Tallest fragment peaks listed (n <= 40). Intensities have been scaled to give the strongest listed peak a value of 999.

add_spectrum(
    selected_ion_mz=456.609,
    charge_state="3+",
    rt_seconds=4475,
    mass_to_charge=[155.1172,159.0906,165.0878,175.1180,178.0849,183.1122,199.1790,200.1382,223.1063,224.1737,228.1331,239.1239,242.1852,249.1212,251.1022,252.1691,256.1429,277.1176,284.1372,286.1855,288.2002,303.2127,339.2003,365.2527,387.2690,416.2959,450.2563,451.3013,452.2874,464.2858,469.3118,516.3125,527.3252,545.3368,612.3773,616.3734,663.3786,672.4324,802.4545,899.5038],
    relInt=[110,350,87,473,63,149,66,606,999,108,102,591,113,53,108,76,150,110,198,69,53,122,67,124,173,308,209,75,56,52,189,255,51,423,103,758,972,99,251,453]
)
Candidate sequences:
* NIKLPWAEIKR [firm]
Modifications: none
Molecular formula: C64H106N18O15
Residues the ladder does not order: N1-I2, K3-L4
Peak identities: 159.0906 immonium W, 175.1180 y1, 200.1382 a2, 228.1331 b2, 242.1852 IK internal, 256.1429 PW-CO internal, 284.1372 PW internal, 286.1855 y2-NH3, 303.2127 y2, 339.2003 b3-NH3, 416.2959 y3, 450.2563 y7++, 451.3013 b4-H2O, 452.2874 b4-NH3, 469.3118 b4, 527.3252 y4-H2O, 545.3368 y4, 616.3734 y5, 802.4545 y6, 899.5038 y7

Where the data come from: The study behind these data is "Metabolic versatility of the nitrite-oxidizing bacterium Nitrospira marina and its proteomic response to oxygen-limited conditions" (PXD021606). Sampled organism(s): Nitrospira marina Nb-295. Conditions of this sample: strain: Nb-295; material: cells. Enzyme used for proteolysis: trypsin. The data come from Q Exactive.